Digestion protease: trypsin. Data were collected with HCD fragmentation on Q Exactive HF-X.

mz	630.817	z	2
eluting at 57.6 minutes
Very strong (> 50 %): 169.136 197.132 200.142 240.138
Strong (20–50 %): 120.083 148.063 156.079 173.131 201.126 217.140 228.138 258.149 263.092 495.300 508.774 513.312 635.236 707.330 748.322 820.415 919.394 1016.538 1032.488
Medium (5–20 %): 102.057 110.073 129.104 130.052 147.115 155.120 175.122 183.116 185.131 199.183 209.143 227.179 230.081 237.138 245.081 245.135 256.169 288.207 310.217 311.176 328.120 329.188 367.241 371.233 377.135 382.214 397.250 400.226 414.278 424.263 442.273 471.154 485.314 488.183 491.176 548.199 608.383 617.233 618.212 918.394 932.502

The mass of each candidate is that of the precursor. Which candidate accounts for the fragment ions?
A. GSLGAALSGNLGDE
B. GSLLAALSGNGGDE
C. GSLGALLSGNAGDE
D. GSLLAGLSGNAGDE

Answer: B, GSLLAALSGNGGDE.

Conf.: 99%
Ions assigned: 102.06: imm. E; 130.05: y1-18; 148.06: y1; 230.08: int GGD; 240.14: b3-18; 245.08: y2-18; 256.17: int LAA; 258.15: b3; 263.09: y2; 329.19: int ALSG; 371.23: b4; 377.14: y4; 414.28: a5; 424.26: b5-18; 442.27: b5; 485.31: a6; 491.18: y5; 495.30: b6-18; 513.31: b6; 548.20: y6; 608.38: b7-18; 618.21: y7-17; 635.24: y7; 748.32: y8